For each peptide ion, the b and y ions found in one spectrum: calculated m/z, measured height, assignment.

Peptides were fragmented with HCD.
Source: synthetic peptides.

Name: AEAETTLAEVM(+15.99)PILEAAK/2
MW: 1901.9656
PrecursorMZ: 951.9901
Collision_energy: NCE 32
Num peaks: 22
147.113 13 y1
201.087 75 b2
218.150 16 y2
272.124 43 b3
289.187 29 y3
401.167 22 b4
418.230 29 y4
502.214 14 b5
531.314 31 y5
603.262 14 b6
716.346 13 b7
741.451 100 y7
787.383 12 b8
888.486 49 y8
916.426 11 b9
987.554 38 y9
1015.494 6 b10
1116.597 54 y10
1187.634 89 y11
1300.718 22 y12
1401.766 17 y13
1502.813 3 y14

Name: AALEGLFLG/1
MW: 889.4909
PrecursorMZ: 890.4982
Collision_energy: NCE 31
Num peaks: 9
143.081 8 b2
189.123 8 y2
256.166 36 b3
336.192 11 y3
442.230 100 b5
555.314 81 b6
635.340 3 y6
702.382 58 b7
815.466 5 b8

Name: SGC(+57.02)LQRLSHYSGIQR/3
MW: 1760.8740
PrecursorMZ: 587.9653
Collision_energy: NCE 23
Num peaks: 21
145.061 4 b2
175.119 16 y1
305.091 17 b3
351.671 5 b6 2+
430.722 35 y7 2+
451.729 5 b8 2+
473.283 23 y4
474.238 5 y8 2+
520.259 75 b9 2+
560.315 99 y5
601.790 70 b10 2+
608.831 21 y10 2+
645.306 25 b11 2+
672.860 37 y11 2+
723.378 100 y6
729.402 31 y12 2+
809.418 9 y13 2+
837.928 6 y14 2+
860.437 9 y7
902.451 33 b8
1039.510 7 b9

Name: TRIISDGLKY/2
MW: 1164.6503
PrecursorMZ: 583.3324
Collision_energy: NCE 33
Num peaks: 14
182.081 6 y1
258.156 3 b2
310.176 32 y2
371.240 2 b3
480.282 6 y4
484.324 6 b4
492.795 2 b9 2+
571.356 3 b5
682.341 2 y6
686.383 42 b6
743.405 52 b7
856.489 100 b8
908.509 1 y8
984.584 5 b9